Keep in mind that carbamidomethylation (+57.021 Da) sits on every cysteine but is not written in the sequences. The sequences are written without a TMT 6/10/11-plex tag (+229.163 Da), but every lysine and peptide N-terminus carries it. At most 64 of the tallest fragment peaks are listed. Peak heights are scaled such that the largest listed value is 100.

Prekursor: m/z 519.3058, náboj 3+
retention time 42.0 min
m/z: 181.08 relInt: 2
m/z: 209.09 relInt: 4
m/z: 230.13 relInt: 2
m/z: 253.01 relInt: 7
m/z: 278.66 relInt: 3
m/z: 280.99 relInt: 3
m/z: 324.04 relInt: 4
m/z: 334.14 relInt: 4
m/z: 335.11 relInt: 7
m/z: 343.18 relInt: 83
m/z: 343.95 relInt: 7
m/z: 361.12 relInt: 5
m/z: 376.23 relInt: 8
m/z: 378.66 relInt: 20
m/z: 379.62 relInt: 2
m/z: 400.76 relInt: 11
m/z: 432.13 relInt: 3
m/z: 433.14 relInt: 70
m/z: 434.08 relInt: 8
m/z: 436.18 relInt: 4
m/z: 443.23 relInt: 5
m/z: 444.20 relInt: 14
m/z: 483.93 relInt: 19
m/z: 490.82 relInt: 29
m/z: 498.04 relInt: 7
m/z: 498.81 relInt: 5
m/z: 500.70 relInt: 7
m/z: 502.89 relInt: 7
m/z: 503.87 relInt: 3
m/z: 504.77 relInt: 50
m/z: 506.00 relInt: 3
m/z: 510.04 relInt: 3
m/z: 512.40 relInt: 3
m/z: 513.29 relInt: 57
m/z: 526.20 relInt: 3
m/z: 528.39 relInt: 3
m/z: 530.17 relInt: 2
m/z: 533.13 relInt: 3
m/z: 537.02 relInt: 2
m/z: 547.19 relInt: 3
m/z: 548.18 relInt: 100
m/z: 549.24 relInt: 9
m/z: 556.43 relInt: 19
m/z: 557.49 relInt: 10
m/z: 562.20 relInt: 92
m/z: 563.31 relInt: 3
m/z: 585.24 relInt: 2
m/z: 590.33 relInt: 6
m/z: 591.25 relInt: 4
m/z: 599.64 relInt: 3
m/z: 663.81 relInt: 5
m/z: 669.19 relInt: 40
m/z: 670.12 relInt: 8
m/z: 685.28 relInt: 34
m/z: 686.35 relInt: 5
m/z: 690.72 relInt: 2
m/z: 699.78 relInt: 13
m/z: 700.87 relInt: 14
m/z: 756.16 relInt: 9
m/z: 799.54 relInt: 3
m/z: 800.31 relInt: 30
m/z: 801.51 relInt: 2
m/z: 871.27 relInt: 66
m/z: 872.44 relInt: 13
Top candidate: NVILMAHDGK
Confidence: very strong, 99%
Modifications: only the fixed ones; Molecular formula: C63[13C]8H120N16[15N]2O18S; Backbone bonds with an ion: 8 of 9; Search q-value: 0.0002; From protein: WD repeat-containing protein 7 (Wdr7, Q920I9); Protein positions: 1474-1483; Species: Mus musculus
Identified fragments: 343.18 [y4++], 376.23 [y1], 378.66 [y5++], 400.76 [b5++], 433.14 [y2], 434.08 [y2 M+1], 443.23 [b2], 444.20 [y6++], 500.70 [y7++], 504.77 [b7++], 513.29 [parent-H2O+++], 530.17 [y3-H2O], 548.18 [y3], 549.24 [y3 M+1], 556.43 [b3], 562.20 [b8++], 669.19 [b4], 670.12 [b4 M+1], 685.28 [y4], 686.35 [y4 M+1], 756.16 [y5], 800.31 [b5], 801.51 [b5 M+1], 871.27 [b6], 872.44 [b6 M+1]

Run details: Origin (species): Mus musculus. Protease for the digest: trypsin. Fragmentation was carried out by CID. Fragment masses are of low resolution, good to about 0.5 m/z.